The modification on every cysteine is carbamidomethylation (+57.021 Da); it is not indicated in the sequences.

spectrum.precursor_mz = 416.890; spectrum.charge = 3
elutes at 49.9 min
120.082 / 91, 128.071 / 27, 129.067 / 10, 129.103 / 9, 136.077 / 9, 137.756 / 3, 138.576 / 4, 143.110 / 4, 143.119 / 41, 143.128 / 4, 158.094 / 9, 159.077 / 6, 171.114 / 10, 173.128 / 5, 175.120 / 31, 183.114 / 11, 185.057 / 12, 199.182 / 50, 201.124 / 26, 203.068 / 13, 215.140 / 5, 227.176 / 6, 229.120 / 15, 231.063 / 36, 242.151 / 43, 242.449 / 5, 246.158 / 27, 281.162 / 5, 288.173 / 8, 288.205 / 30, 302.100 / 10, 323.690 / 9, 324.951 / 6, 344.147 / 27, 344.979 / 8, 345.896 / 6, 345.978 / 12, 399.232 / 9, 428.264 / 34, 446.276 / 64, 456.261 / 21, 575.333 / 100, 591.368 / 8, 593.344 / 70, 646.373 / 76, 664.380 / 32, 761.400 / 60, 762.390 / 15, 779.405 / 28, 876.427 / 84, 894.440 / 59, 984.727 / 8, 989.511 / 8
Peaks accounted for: Imm-F at 120.082, b(2) at 129.067, int(GL-CO) at 143.119, y(1)-NH3 at 158.094, int(GL) at 171.114, int(SL-CO) at 173.128, y(1) at 175.120, int(SL-H2O) at 183.114, int(LI-CO) at 199.182, int(SL) at 201.124, int(DD-CO) at 203.068, int(LI) at 227.176, int(ID) at 229.120, int(DD) at 231.063, b(3) at 242.151, y(2) at 246.158, y(5)-H2O 2+ at 288.173, int(DDA) at 302.100, y(6)-H2O 2+ at 323.690, int(IDD) at 344.147, y(4)-H2O at 428.264, y(4) at 446.276, y(5)-H2O at 575.333, y(5) at 593.344, y(6)-H2O at 646.373, y(6) at 664.380, y(7)-H2O at 761.400, y(7)-NH3 at 762.390, y(7) at 779.405, y(8)-H2O at 876.427, y(8) at 894.440, y(9)-H2O at 989.511
Interpretation: AGLIDDAFSLAR
Match probability: 90%
Molecular formula: C55H89N15O18
Neutral mass: 1247.648 Da
Residues the ladder does not order: A1-G2, S9-L10

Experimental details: organism=Homo sapiens. The digesting enzyme was trypsin. The peptide ions were fragmented by HCD.